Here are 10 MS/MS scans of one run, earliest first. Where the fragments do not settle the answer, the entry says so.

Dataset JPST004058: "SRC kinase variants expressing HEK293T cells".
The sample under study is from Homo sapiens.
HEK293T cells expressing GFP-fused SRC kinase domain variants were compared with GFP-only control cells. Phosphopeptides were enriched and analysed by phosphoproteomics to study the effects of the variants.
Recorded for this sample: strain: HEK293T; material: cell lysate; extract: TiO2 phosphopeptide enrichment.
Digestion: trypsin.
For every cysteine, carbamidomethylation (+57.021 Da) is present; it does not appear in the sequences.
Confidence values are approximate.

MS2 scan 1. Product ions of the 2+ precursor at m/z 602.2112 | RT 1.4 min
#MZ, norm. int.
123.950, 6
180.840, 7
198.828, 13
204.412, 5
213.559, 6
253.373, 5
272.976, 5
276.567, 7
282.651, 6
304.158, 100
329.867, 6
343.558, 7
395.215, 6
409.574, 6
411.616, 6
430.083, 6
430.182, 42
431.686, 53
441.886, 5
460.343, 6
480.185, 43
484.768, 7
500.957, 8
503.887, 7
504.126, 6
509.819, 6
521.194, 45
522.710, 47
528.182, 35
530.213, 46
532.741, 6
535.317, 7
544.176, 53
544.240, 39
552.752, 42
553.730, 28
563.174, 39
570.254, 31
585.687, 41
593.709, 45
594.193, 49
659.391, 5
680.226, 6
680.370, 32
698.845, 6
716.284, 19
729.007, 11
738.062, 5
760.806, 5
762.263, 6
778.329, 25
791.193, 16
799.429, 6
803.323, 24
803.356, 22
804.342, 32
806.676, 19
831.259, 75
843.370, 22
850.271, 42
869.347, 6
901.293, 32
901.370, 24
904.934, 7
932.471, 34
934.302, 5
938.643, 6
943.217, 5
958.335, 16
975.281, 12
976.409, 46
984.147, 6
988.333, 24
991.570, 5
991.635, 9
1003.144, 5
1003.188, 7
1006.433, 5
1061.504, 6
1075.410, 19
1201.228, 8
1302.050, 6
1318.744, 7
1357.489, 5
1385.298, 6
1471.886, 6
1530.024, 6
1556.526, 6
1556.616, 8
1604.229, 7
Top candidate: NTSAS[Phospho]DEDER
Certainty: high, 90%
Also possible: none close
Modified residues: phosphorylation on S5
Protein: Leucine-rich repeat flightless-interacting protein 1 (LRRFIP1, Q32MZ4)
Species: Homo sapiens
Precursor neutral mass: 1202.408 Da
Labelled peaks: 304.158 = y2, 530.213 = y4-18, 593.709 = precursor-17(2+), 803.323 = y7-98, 901.293 = y7, 988.333 = y8

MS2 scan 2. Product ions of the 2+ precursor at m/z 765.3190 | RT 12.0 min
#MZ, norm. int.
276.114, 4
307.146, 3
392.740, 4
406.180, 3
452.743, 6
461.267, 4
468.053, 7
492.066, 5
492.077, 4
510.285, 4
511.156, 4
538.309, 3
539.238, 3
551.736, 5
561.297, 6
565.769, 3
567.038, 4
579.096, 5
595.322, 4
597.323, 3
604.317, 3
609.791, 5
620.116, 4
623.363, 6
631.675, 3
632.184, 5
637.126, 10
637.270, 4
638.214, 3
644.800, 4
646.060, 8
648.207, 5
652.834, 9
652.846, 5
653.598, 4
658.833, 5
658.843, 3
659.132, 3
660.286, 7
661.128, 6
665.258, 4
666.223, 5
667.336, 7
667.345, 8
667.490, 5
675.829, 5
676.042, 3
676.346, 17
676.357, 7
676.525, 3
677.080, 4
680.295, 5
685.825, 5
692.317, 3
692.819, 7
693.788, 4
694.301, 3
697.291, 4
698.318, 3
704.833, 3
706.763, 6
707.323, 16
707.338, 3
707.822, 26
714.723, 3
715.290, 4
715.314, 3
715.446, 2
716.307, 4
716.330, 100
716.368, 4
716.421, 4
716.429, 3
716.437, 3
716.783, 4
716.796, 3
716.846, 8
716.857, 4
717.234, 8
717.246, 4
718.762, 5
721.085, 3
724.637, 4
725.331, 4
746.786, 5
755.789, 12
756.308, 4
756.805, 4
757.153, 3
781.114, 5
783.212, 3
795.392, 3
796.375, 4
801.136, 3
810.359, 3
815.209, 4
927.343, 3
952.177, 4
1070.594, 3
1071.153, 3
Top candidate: GS[Phospho]SAQHSPSS[Phospho]LRR
Certainty: very low, 30%
Also possible: GS[Phospho]SAQHSPS[Phospho]SLRR - very low, 25%; GS[Phospho]SAQHS[Phospho]PSSLRR - very low, 10%; GSS[Phospho]AQHSPSS[Phospho]LRR - very low, 10%; anything else - very low, 25%
The peaks do not settle the modification site.
Precursor neutral mass: 1528.623 Da
Labelled peaks for the leading candidate: 511.156 = b5, 565.769 = y9-17(2+), 604.317 = y11-98(2+), 609.791 = y10(2+), 637.270 = b7-98, 644.800 = y11-17(2+), 648.207 = b6, 716.330 = precursor-98(2+), 717.234 = b7-18, 756.308 = precursor-18(2+), 756.805 = precursor-17(2+), 795.392 = y6

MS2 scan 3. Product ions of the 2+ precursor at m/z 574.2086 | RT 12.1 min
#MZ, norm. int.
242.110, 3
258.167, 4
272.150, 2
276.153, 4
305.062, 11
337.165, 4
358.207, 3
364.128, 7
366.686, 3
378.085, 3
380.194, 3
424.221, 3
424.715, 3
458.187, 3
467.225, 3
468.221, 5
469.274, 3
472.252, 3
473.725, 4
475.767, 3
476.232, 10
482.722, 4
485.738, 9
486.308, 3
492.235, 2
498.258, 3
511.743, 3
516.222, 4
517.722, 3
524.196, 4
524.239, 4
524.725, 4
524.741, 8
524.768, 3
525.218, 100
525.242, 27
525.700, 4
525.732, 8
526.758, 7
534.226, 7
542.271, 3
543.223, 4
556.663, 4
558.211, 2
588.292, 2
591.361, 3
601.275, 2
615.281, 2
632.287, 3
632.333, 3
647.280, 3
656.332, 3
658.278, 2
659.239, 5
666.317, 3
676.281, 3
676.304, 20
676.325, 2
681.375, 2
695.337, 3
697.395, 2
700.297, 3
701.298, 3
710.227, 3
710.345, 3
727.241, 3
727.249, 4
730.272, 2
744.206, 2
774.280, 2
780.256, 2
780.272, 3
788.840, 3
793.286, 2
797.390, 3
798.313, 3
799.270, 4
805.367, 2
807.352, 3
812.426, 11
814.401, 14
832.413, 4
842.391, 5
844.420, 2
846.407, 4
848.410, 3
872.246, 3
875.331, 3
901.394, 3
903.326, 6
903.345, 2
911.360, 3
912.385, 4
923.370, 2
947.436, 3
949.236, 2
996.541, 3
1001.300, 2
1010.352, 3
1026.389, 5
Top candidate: HS[Phospho]LAS[Phospho]TDEK
Certainty: high, 90%
Also possible: HS[Phospho]LAST[Phospho]DEK - very low, 10%
The peaks do not settle the modification site.
Modified residues: phosphorylation on S2 and phosphorylation on S5
Protein: Prolow-density lipoprotein receptor-related protein 1 (LRP1, Q07954)
Species: Homo sapiens
Precursor neutral mass: 1146.403 Da
Labelled peaks for the leading candidate: 276.153 = y2, 305.062 = b2, 492.235 = y4, 525.218 = precursor-98(2+), 558.211 = b5-98, 632.287 = y6-98, 659.239 = y5, 730.272 = y6, 774.280 = b7-98, 872.246 = b7, 903.326 = b8-98, 912.385 = y8-98, 1001.300 = b8, 1010.352 = y8

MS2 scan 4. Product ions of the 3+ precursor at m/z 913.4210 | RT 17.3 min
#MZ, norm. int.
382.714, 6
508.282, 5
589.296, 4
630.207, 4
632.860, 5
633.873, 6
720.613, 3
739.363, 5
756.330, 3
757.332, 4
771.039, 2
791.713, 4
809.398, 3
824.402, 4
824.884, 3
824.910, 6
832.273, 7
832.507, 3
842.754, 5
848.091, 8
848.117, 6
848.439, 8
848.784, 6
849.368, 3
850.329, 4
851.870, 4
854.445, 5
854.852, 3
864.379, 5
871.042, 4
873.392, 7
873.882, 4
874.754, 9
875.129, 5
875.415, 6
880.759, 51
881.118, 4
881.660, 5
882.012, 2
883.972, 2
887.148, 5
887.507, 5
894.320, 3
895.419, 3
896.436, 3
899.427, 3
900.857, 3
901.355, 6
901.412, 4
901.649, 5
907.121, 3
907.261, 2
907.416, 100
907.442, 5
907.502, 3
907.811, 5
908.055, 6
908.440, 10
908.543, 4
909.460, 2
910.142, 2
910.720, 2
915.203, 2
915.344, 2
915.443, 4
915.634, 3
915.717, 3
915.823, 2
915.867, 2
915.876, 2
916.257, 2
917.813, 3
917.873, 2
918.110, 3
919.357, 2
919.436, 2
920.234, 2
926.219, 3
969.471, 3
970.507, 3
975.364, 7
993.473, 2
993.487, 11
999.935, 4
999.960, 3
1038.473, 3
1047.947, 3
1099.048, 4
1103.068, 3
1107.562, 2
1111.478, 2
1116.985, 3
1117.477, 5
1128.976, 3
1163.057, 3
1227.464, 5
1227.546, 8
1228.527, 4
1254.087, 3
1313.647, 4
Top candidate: ERPVQSLKTS[Phospho]RDTS[Phospho]PSSGSAVSSSK
Certainty: low, 55%
Also possible: ERPVQSLKT[Phospho]SRDTS[Phospho]PSSGSAVSSSK - very low, 20%; ERPVQSLKTS[Phospho]RDT[Phospho]SPSSGSAVSSSK - very low, 10%; anything else - very low, 15%
The peaks do not settle the modification site.
Precursor neutral mass: 2737.241 Da
Labelled peaks for the leading candidate: 632.860 = b11-98(2+), 739.363 = b12(2+), 809.398 = y9, 824.402 = b14-98(2+), 824.910 = b14-98(2+) iso1, 850.329 = y16(2+), 851.870 = y17-98(2+), 864.379 = b14-18(2+), 873.392 = b14(2+), 880.759 = precursor-98(3+), 896.436 = y10, 900.857 = y17(2+), 907.416 = precursor-18(3+), 993.487 = y11, 999.935 = b17-18(2+), 1128.976 = y21(2+)

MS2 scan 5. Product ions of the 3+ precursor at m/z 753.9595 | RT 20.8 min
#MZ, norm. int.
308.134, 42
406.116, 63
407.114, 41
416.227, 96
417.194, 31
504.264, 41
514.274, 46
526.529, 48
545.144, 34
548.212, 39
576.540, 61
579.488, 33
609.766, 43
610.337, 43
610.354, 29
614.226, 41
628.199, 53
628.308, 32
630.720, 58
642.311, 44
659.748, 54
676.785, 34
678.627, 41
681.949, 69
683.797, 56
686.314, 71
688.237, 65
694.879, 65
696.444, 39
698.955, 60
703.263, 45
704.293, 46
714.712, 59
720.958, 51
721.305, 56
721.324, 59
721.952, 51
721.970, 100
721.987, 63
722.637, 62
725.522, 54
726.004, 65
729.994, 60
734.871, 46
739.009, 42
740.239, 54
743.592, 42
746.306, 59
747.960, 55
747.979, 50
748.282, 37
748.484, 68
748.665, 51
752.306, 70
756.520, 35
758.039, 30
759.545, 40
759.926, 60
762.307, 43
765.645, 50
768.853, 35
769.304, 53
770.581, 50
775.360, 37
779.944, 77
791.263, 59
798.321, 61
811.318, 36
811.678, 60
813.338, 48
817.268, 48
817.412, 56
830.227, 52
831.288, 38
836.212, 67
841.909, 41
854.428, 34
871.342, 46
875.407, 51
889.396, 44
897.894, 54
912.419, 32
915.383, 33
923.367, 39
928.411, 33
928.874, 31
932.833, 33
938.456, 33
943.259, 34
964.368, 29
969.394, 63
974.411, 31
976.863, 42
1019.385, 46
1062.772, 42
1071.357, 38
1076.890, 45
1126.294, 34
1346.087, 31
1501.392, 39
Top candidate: SHT[Phospho]PSFTSCSSSHS[Phospho]PPGPSR
Certainty: very low, 25%
Also possible: S[Phospho]HTPSFTSCSSSHS[Phospho]PPGPSR - very low, 15%; SHTPSFTSCSSS[Phospho]HS[Phospho]PPGPSR - very low, 5%; SHT[Phospho]PSFTSCSS[Phospho]SHSPPGPSR - very low, 5%; anything else - low, 50%
The peaks do not settle the modification site.
Precursor neutral mass: 2258.857 Da
Labelled peaks for the leading candidate: 308.134 = b3-98, 406.116 = b3, 416.227 = y4, 610.337 = y6, 659.748 = y12-17(2+), 703.263 = y13-17(2+), 721.305 = precursor-98(3+), 747.960 = precursor-18(3+), 748.282 = precursor-17(3+), 762.307 = y14(2+), 969.394 = y18-98(2+)

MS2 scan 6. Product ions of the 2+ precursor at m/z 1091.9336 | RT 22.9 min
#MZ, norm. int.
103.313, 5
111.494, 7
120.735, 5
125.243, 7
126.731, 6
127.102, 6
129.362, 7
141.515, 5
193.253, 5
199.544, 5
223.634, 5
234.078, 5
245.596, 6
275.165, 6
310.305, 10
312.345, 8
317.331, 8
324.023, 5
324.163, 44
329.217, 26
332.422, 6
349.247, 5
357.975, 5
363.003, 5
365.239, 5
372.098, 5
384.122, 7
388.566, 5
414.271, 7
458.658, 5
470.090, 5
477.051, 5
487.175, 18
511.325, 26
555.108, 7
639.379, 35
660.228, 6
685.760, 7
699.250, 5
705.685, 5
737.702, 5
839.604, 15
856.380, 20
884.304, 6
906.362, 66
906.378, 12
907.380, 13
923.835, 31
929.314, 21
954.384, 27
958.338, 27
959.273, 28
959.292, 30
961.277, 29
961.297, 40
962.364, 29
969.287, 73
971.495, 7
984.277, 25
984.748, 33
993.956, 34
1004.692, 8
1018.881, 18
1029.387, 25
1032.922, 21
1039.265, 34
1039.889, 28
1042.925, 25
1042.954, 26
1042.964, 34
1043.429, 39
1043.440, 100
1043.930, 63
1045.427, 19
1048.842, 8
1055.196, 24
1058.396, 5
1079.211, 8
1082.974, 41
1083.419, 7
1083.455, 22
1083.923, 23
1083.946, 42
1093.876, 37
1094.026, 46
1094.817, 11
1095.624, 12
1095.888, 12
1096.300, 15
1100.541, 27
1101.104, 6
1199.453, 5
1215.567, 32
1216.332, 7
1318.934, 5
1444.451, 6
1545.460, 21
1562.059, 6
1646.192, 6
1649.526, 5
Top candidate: YRS[Phospho]QS[Phospho]GEDESMNQPGPIK
Certainty: high, 85%
Also possible: anything else - very low, 15%
Modified residues: phosphorylation on S3 and phosphorylation on S5
Protein: Peroxisomal ATPase PEX1 (PEX1, O43933)
Species: Homo sapiens
Precursor neutral mass: 2181.853 Da
Labelled peaks: 414.271 = y4, 487.175 = b3, 511.325 = y5, 639.379 = y6, 923.835 = y16-17(2+), 971.495 = y9, 1018.881 = b17(2+), 1042.954 = precursor-98(2+), 1083.419 = precursor-17(2+), 1100.541 = y10, 1215.567 = y11

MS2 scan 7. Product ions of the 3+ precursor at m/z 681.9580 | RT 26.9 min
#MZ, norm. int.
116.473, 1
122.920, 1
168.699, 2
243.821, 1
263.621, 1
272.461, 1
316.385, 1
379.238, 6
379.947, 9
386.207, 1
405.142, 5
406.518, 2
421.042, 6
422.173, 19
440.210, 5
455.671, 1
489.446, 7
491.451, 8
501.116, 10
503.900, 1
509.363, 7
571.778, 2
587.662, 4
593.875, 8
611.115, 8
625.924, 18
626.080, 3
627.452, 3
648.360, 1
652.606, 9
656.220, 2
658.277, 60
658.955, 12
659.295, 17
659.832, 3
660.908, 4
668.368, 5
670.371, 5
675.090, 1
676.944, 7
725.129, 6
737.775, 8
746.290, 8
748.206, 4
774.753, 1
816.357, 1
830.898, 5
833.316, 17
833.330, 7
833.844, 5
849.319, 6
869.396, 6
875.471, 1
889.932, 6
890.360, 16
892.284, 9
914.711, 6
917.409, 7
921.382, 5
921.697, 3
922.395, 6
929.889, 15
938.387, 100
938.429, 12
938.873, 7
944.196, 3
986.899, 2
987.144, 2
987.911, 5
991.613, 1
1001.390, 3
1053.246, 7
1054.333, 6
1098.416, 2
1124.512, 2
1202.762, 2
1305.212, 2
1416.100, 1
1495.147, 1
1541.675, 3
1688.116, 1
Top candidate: APPLSSSTIHY[Phospho]ECVDCK
Certainty: high, 90%
Also possible: none close
Modified residues: phosphorylation on Y11
Protein: Zinc finger protein 574 (ZNF574, Q6ZN55)
Species: Homo sapiens
Precursor neutral mass: 2042.852 Da
Labelled peaks: 379.238 = b4, 405.142 = y3-17, 422.173 = y3, 625.924 = y15(3+), 658.277 = y16(3+), 737.775 = y11-17(2+), 746.290 = y11(2+), 833.316 = y13(2+), 929.889 = y15-17(2+), 938.387 = y15(2+), 986.899 = y16(2+)

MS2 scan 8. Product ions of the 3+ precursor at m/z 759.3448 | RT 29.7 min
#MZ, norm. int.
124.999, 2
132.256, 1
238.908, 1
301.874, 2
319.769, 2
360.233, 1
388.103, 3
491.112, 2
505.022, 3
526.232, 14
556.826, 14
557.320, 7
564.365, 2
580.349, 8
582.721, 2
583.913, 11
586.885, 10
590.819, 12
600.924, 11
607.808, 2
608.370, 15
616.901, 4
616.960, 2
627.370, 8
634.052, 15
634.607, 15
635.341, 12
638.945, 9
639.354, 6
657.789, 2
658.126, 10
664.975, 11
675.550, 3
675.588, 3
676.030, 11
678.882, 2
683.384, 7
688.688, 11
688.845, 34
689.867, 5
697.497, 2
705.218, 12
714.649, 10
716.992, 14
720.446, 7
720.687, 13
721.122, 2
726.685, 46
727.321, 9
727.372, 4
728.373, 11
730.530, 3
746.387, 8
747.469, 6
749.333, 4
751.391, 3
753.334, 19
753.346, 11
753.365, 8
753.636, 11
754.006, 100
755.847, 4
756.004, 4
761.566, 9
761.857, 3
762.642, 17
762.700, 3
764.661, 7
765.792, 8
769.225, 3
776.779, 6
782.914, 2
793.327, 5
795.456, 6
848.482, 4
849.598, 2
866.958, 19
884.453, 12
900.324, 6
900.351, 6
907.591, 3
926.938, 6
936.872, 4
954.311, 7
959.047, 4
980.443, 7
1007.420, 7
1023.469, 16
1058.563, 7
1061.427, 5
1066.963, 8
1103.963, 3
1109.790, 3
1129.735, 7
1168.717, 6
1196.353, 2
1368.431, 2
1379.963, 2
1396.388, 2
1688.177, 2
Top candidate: ETS[Phospho]EGKTSPS[Phospho]PIRIEEEVK
Certainty: low, 50%
Also possible: ETSEGKTS[Phospho]PS[Phospho]PIRIEEEVK - very low, 15%; ETSEGKT[Phospho]SPS[Phospho]PIRIEEEVK - very low, 15%; ET[Phospho]SEGKTSPS[Phospho]PIRIEEEVK - very low, 5%; anything else - very low, 15%
The peaks do not settle the modification site.
Protein: Histone acetyltransferase KAT6B (KAT6B, Q8WYB5)
Species: Homo sapiens
Precursor neutral mass: 2275.013 Da
Labelled peaks for the leading candidate: 556.826 = y9(2+), 683.384 = y12-98(2+), 688.845 = y11(2+), 726.685 = precursor-98(3+), 728.373 = y6-18, 746.387 = y6, 753.334 = precursor-18(3+), 900.324 = b8, 1007.420 = b17-17(2+), 1023.469 = y17(2+)

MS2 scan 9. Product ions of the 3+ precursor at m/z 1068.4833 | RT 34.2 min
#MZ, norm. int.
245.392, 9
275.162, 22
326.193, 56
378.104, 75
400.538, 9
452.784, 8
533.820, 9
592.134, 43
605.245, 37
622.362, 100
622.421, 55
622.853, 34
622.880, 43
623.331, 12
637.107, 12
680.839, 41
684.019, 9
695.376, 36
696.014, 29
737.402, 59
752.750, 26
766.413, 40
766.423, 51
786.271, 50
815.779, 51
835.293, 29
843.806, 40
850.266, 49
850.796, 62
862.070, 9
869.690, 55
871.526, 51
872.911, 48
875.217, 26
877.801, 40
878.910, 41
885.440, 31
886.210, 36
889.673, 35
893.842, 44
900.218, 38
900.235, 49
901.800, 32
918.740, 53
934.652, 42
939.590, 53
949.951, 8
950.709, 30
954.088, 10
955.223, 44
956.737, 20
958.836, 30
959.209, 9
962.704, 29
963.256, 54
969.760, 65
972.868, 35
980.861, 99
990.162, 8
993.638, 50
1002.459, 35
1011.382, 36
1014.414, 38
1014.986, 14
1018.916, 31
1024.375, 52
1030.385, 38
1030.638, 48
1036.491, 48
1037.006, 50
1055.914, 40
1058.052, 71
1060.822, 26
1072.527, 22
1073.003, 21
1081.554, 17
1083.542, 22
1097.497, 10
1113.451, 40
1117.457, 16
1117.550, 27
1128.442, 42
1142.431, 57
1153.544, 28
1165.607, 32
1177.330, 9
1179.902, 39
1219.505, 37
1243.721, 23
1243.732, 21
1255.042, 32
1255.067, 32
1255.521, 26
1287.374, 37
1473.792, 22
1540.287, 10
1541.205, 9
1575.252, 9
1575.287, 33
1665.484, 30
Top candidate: AEPAS[Phospho]PDSPKGSS[Phospho]ETETEPPVALAPGPAPTR
Certainty: very low, 15%
Also possible: AEPAS[Phospho]PDSPKGS[Phospho]SETETEPPVALAPGPAPTR - very low, 10%; AEPAS[Phospho]PDS[Phospho]PKGSSETETEPPVALAPGPAPTR - very low, 10%; AEPAS[Phospho]PDSPKGSSET[Phospho]ETEPPVALAPGPAPTR - very low, 5%; anything else - low, 60%
The peaks do not settle the modification site.
Precursor neutral mass: 3202.428 Da
Labelled peaks for the leading candidate: 622.362 = y13(2+), 695.376 = y7, 737.402 = y15(2+), 766.423 = y8, 835.293 = b8, 980.861 = b18(2+), 1117.457 = b11, 1219.505 = b23(2+), 1243.721 = y13, 1255.042 = b24(2+), 1473.792 = y15

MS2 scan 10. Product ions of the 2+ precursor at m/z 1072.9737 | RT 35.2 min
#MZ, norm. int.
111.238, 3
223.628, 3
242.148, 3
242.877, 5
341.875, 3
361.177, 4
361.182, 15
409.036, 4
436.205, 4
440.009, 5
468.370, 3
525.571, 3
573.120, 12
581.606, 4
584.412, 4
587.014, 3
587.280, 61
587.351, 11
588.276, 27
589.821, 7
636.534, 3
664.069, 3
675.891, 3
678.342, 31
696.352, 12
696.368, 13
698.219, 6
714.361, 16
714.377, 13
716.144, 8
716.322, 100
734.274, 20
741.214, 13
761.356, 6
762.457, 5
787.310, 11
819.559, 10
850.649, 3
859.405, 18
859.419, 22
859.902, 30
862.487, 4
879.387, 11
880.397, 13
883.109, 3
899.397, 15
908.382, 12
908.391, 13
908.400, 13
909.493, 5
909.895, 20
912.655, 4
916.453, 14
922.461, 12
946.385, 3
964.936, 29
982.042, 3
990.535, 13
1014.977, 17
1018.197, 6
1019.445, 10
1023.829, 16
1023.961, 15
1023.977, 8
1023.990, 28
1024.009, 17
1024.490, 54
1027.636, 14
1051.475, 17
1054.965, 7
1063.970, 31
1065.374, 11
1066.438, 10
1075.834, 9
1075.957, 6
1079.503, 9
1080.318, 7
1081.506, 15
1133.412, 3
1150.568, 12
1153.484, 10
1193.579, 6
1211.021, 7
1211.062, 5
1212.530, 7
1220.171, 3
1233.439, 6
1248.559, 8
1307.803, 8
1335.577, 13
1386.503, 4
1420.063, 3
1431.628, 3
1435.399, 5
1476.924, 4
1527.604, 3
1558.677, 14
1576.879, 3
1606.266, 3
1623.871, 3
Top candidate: ESLPSTVS[Phospho]ANSLYEPEGER
Certainty: moderate, 70%
Also possible: ESLPS[Phospho]TVSANSLYEPEGER - very low, 15%; ESLPST[Phospho]VSANSLYEPEGER - very low, 10%
The peaks do not settle the modification site.
Protein: Arf-GAP with coiled-coil, ANK repeat and PH domain-containing protein 2 (ACAP2, Q15057)
Species: Homo sapiens
Precursor neutral mass: 2143.933 Da
Labelled peaks for the leading candidate: 361.182 = y3, 587.280 = y5, 588.276 = y10-18(2+), 696.352 = b7-18, 714.361 = b7, 716.322 = y6, 859.405 = y16-98(2+), 859.902 = y16-98(2+) iso1, 879.387 = y7, 880.397 = y7 iso1, 899.397 = y16-18(2+), 908.391 = y16(2+), 964.936 = y17(2+), 1023.990 = precursor-98(2+), 1024.490 = precursor-98(2+) iso1, 1063.970 = precursor-18(2+), 1066.438 = b10, 1079.503 = y9, 1153.484 = b11, 1248.559 = b12-18, 1558.677 = b14